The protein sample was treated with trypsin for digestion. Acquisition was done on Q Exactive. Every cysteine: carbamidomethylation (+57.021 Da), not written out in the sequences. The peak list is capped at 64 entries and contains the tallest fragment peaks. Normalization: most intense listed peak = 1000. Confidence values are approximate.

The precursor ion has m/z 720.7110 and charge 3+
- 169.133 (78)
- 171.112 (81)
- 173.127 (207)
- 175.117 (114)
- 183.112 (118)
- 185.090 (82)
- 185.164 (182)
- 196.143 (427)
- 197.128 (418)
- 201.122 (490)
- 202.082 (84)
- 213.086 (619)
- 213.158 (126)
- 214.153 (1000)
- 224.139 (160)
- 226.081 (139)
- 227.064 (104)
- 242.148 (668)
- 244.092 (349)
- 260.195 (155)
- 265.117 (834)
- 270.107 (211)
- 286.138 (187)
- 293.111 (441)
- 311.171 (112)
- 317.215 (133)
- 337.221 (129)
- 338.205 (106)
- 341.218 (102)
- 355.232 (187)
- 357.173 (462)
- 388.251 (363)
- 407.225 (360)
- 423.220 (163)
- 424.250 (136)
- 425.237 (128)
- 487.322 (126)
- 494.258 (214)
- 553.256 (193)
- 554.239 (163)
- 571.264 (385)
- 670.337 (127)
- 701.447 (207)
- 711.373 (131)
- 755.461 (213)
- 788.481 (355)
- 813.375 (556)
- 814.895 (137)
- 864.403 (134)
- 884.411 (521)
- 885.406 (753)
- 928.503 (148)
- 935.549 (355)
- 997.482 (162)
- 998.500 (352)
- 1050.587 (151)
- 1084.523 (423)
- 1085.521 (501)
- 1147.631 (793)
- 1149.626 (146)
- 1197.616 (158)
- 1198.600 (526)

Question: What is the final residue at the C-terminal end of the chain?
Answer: Lysine (K)

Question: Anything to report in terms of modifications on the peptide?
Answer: No, none.

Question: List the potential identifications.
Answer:
1. QDIVDVAASNPDFSTLVAAVK [almost certain]

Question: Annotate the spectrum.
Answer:
m/z 226.081: b2-H2O
m/z 227.064: b2-NH3
m/z 242.148: internal-VAA
m/z 244.092: b2
m/z 286.138: internal-DVA
m/z 317.215: y3
m/z 341.218: internal-VAAV
m/z 355.232: internal-LVAA
m/z 357.173: b3
m/z 388.251: y4
m/z 487.322: y5
m/z 553.256: b5-H2O
m/z 554.239: b5-NH3
m/z 571.264: b5
m/z 670.337: b6
m/z 701.447: y7
m/z 788.481: y8
m/z 935.549: y9
m/z 1050.587: y10
m/z 1147.631: y11

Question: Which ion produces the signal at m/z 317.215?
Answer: Identity of m/z 317.215: y3 - the last 3 residues (AVK), charge 1+.